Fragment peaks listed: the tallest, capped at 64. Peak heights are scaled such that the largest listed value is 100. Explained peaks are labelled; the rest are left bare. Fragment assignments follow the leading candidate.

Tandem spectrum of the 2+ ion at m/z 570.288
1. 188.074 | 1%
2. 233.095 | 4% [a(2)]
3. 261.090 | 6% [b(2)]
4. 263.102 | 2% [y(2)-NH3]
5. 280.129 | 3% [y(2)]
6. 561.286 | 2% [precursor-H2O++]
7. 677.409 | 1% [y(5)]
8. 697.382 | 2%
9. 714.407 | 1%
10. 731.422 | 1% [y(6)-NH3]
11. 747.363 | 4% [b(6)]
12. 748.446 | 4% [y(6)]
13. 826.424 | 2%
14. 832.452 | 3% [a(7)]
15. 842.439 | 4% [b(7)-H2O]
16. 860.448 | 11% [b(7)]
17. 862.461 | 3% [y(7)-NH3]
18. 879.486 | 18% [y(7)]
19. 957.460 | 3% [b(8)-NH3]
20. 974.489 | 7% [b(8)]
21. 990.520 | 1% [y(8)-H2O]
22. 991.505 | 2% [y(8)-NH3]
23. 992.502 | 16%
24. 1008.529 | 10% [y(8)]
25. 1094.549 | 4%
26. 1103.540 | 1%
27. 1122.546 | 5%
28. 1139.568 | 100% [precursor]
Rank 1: MEMARKINF
Posterior probability: 0.99
Mods: none
Calculated mass: 1138.5627 Da
Intensity explained: 86%
Bonds covered: 7 of 8
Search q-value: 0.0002
Source protein: Small ribosomal subunit protein bS21m (MRPS21, P82921)
Location: 66-74
Taxon: Homo sapiens

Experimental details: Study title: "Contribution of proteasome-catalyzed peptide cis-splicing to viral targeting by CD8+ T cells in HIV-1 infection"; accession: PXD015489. Sample: Homo sapiens. Conditions of this sample: strain: C8166; material: T cell line cells; treatment: uninfected; extract: HLA class I-bound peptides (W6/32 immunoprecipitation). Sample preparation did not include digestion with a protease. Mass spectrometer: Orbitrap Fusion Lumos.